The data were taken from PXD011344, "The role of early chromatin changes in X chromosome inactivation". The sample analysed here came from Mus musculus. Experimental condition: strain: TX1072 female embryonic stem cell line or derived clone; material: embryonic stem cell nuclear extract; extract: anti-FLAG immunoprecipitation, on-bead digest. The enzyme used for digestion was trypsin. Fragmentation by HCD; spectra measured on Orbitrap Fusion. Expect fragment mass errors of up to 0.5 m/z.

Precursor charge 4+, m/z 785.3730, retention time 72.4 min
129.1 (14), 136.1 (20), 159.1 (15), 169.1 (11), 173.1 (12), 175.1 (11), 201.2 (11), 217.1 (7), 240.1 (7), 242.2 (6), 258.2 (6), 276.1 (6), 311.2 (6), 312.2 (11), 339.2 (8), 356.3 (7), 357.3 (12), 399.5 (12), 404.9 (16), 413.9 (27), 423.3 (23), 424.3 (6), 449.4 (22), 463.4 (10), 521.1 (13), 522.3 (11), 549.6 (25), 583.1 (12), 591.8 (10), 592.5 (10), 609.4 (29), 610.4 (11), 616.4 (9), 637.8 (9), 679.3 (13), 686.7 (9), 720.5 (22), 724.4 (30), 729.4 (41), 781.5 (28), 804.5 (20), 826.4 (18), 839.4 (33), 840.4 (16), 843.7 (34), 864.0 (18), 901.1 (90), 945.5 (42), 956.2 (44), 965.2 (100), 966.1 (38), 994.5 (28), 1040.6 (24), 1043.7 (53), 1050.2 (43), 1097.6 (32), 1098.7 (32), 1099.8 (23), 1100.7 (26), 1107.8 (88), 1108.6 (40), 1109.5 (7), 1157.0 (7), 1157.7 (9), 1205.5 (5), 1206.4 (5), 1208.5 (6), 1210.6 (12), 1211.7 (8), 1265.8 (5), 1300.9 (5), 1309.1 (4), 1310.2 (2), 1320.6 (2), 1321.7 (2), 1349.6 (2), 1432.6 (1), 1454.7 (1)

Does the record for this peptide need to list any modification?
No, there is none to report.

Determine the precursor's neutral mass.
3137.463 Da; that is (m/z − 1.00728) times 4.

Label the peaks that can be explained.
173.1 -> a2 | 175.1 -> y1 | 201.2 -> b2 | 258.2 -> y2-H2O | 276.1 -> y2 | 413.9 -> b8++ | 423.3 -> y3 | 424.3 -> y3 M+1 | 463.4 -> b9++ | 521.1 -> b10++ | 549.6 -> b11++ | 609.4 -> y5 | 610.4 -> y5 M+1 | 720.5 -> y12++ | 724.4 -> y6 | 729.4 -> b7 | 804.5 -> y21+++ | 826.4 -> b8 | 839.4 -> y7 | 840.4 -> y7 M+1 | 843.7 -> y14++ | 901.1 -> y15++ | 956.2 -> y16-H2O++ | 965.2 -> y16++ | 1040.6 -> b10 | 1043.7 -> b19++ | 1050.2 -> y18++ | 1097.6 -> b11 | 1098.7 -> y19-H2O++ | 1107.8 -> y19++ | 1157.0 -> y20++ | 1205.5 -> y21++ | 1208.5 -> b22++ | 1210.6 -> b12 | 1211.7 -> b12 M+1 | 1265.8 -> b23++ | 1309.1 -> b24++ | 1321.7 -> b13-NH3

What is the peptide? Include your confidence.
LSDRLGSPVDGLQDMDRDDLTDDSVFTR, probability 99%